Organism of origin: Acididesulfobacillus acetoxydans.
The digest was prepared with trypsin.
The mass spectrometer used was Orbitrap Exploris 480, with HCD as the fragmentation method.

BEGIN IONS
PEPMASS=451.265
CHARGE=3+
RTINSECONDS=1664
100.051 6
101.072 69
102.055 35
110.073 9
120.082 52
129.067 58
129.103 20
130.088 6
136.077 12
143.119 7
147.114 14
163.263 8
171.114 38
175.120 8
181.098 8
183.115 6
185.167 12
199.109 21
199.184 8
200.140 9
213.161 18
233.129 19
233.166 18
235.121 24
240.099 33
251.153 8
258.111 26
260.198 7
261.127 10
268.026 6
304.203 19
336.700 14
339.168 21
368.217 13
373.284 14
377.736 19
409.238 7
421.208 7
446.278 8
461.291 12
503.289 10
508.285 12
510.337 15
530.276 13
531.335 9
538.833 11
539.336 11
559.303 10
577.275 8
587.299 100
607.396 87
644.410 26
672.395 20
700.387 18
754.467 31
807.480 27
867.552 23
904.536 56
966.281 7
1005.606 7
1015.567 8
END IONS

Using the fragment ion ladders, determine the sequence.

The precursor at m/z 451.265, charge 3+, has a neutral mass of 1350.773 Da.

y series, reading in from the C-terminus, initial value water plus a proton (19.018):
y1 147.114: +128.096 = K
y2 260.198: +113.084 = L/I
y3 373.284: +113.086 = L/I
y4 510.337: +137.053 = H
y5 607.396: +97.059 = P
y6 754.467: +147.071 = F
y7 867.552: +113.085 = L/I
From the last y ion to the intact peptide (MH+): 484.23 = a stretch that the mass alone does not identify

Here is the b series, read from the N-terminus and starting from a proton (1.007):
b(n) 129.067: +128.060 = maybe Q, or A + G; order not shown
b(n) 258.111: +129.044 = E

Between the cleavages of b 258.111 and y 867.552, by the precursor mass: 227.12 = maybe A + R, or L/I + N, or Q + V; order not shown

The steps fix [128.060]E[227.12]LFPHLLK, where a mass stands for residues that they leave open. Read L as L or I.

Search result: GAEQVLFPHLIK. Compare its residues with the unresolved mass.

GA weighs 128.059, for the gap of 128.060.
QV weighs 227.127, for the gap of 227.12.
The whole peptide comes to 1350.766 Da, against 1350.773 measured.

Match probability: 0.99
Assignments:
a2+ 101.072
imm. E 102.055
imm. H 110.073
imm. F 120.082
b2+ 129.067
y1-H2O+ 129.103
y1-NH3+ 130.088
y1+ 147.114
internal-VL-CO 185.167
internal-VL 213.161
internal-PH 235.121
b3-H2O+ 240.099
internal-HL 251.153
b3+ 258.111
y2+ 260.198
y5++ 304.203
y3+ 373.284
y6++ 377.736
internal-PHLI 461.291
y4+ 510.337
y9-NH3++ 539.336
y5+ 607.396
y6+ 754.467
y7+ 867.552
Apparently also in the isolation window: MRIEGIPTPYLDRLK, 4+, precursor 451.26. Ions: b4+ 530.276, b5+ 587.299, y5+ 644.410, b6+ 700.387, y6+ 807.480, y7+ 904.536